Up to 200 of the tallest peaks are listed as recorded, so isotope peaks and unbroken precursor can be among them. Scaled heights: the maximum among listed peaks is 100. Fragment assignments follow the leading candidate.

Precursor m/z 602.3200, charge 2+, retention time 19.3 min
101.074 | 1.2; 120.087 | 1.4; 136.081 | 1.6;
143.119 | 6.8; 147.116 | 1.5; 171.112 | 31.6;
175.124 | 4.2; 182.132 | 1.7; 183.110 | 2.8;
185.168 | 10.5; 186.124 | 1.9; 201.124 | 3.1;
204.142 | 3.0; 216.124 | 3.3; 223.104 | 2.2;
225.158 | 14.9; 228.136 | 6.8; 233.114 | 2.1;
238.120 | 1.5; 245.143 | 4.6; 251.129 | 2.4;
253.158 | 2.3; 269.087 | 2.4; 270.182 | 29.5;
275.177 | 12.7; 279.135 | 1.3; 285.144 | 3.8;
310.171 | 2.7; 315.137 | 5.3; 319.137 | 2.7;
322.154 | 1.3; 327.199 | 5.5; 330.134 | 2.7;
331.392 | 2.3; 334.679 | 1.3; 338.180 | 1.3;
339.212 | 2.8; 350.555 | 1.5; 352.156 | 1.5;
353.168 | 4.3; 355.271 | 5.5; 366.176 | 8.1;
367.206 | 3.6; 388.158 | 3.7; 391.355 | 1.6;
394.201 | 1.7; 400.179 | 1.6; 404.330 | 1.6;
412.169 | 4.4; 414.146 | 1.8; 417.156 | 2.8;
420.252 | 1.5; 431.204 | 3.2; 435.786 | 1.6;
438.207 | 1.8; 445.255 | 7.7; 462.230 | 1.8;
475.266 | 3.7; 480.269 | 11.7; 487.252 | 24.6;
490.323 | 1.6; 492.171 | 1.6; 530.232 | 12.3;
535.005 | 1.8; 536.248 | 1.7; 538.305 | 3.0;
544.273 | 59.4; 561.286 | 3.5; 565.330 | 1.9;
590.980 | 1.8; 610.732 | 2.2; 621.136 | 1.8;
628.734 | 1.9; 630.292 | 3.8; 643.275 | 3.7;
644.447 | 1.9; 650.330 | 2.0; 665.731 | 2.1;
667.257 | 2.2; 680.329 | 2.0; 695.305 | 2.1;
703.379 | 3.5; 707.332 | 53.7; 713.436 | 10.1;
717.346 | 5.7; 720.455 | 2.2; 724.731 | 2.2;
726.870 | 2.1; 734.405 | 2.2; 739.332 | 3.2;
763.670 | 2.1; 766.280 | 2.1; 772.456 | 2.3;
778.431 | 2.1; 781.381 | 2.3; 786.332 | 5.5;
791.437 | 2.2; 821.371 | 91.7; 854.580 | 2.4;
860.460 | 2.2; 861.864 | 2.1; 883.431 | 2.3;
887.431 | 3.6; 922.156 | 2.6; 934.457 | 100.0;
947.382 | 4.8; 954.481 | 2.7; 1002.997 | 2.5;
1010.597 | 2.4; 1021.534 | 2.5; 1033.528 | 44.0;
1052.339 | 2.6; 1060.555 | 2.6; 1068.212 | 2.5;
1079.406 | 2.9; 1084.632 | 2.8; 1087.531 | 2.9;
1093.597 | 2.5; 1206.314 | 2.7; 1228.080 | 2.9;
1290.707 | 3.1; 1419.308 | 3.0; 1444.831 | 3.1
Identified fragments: 147.12 -> y1, 275.18 -> y3, 487.25 -> y5, 544.27 -> y6, 707.33 -> y7, 821.37 -> y8, 934.46 -> y9, 1033.53 -> y10, 171.11 -> b2, 270.18 -> b3, 186.12 -> y2-18, 1087.53 -> y11-17, 480.27 -> b5-17, 143.12 -> a2, 228.14 -> int. IN, 327.20 -> int. VIN
Likeliest peptide: VAVINYGPDAGK
Posterior probability: 99%
Not ruled out: none
Formula: C54H86N14O17; Calculated monoisotopic mass: 1202.6295 Da; Precursor error: -3.4 ppm; Explained intensity: 60%; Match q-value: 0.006; Precursor neutral mass: 1202.625 Da; Residues the ladder does not order: V1-A2, P8-D9, A10-G11

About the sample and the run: Digestion enzyme: trypsin.